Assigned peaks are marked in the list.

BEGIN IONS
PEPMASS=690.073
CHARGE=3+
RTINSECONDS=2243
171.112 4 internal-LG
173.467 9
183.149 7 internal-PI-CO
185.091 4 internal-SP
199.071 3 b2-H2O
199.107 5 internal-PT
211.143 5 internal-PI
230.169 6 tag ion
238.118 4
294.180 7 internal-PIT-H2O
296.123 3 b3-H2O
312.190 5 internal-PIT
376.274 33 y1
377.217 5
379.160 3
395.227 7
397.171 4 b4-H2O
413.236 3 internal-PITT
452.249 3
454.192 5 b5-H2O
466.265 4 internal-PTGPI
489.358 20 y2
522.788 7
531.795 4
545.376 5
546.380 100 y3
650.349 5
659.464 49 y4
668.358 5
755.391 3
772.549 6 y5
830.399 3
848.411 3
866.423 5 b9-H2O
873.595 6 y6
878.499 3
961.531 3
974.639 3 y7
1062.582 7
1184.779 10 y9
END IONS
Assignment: (ac)-SSPTGPITTPLTTLLGIK(tmt)
Chance of being right: 90%
Modified residues: acetylation on the N-terminus and a TMT 6/10/11-plex tag on K18 | Molecular formula: C91[13C]4H163N20[15N]O29 | Calculated monoisotopic mass: 2067.2030 Da | Explained intensity: 79% | Bond coverage: 8 of 17 | Source protein: 2-nitropropane dioxygenase-like protein (CTHT_0066250, G0SGG5) | Organism: Chaetomium thermophilum | Observed mass: 2067.197 Da

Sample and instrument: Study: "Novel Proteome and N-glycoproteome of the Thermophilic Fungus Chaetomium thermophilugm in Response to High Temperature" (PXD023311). Taxon: Thermochaetoides thermophila. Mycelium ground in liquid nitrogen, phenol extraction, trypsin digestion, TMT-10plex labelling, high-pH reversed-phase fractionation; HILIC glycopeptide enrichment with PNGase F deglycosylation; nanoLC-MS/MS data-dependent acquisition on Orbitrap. Sample conditions: strain: CGMCC 3.17990; material: mycelium; medium: CCM medium; time: 3 days growth; temperature: 30, 50 and 55 °C mixed in one TMT set; fraction: 12. Digestion was done with trypsin. Spectra from Q Exactive Plus, fragmentation method HCD.